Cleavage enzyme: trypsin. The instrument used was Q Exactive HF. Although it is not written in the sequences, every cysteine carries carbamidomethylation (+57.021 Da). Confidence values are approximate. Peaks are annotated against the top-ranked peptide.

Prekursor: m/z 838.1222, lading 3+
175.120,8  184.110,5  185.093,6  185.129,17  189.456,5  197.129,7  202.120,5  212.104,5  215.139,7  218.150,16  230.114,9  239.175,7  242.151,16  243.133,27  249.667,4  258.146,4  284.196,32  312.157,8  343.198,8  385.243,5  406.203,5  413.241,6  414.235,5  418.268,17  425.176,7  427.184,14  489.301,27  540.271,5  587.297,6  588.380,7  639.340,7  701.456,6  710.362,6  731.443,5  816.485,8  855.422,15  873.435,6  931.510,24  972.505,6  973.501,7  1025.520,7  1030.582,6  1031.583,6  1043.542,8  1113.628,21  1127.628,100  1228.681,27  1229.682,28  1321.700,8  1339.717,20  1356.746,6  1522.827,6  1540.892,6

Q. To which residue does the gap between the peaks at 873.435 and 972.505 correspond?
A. For a gap of 99.070, the match is valine (V), with residue mass 99.068.

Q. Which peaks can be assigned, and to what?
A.
  218.150 y2
  418.268 y4
  489.301 y5
  588.380 y6
  701.456 y7
  816.485 y8
  931.510 y9
  1030.582 y10
  1127.628 y11
  1228.681 y12
  1356.746 y13
  284.196 b3
  413.241 b4
  587.297 b6
  873.435 b10
  972.505 b11
  1043.542 b12
  1339.717 y13-17
  855.422 b10-18
  1025.520 b12-18
  385.243 a4
  185.129 AL internal
  197.129 PV internal
  202.120 QT-28 internal
  212.104 QT-18 internal
  215.139 LE-28 internal
  230.114 QT internal
  242.151 LQ internal
  243.133 LE internal
  258.146 VAS internal
  312.157 PVD internal
  343.198 LQT internal
  414.235 ALQT internal
  427.184 PVDD internal
  540.271 PVDDL internal
  639.340 PVDDLV internal
  973.501 b11 isotope
  1031.583 y10 isotope
  1229.682 y12 isotope

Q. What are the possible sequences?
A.
#1 GLLESSGGTAVALQTPVDDLVASLAK, probability 0.99

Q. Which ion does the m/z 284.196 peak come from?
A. The ion observed at m/z 284.196 is b3. It represents the first 3 residues (GLL), charge 1+.

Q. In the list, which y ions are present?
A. y2, y4, y5, y6, y7, y8, y9, y10, y11, y12 and y13.